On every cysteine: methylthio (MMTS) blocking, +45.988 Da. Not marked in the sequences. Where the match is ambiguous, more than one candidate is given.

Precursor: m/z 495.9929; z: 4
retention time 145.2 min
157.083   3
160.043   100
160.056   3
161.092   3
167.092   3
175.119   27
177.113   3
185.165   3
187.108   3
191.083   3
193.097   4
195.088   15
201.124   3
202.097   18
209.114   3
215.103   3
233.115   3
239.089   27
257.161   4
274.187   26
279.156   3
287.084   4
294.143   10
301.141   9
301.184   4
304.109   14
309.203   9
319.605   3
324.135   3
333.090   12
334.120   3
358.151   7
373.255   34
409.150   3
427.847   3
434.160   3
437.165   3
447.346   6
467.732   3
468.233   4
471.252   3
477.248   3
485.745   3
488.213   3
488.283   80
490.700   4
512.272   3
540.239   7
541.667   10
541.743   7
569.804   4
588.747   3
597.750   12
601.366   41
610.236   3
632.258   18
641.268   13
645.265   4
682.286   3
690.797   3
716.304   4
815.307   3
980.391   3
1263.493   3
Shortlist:
#1 GHYTEGAELVDAVLDVVR plus a potassium ion in place of a proton (+37.956 Da), site not determined | 0.90
Neutral mass: 1979.942 Da
Annotated peaks:
  167.092 a2
  175.119 y1
  187.108 internal DV-CO
  195.088 b2
  215.103 internal DV
  257.161 y2-NH3
  274.187 y2
  301.184 y5²⁺
  358.151 b3
  373.255 y3
  471.252 y4-NH3
  488.283 y4
  512.272 y9²⁺
  601.366 y5
  632.258 b12-H2O²⁺
  641.268 b12²⁺
  645.265 b6
  690.797 b13²⁺
  716.304 b7
  1263.493 b12-H2O

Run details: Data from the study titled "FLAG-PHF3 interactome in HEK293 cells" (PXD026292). organism=Homo sapiens. Sample details: strain: HEK293T; material: cells (anti-FLAG immunoprecipitate); time: 48 h after transfection; extract: glycine eluate, trypsin digest. Digest: trypsin. Mass spectrometer Q Exactive, fragmentation HCD.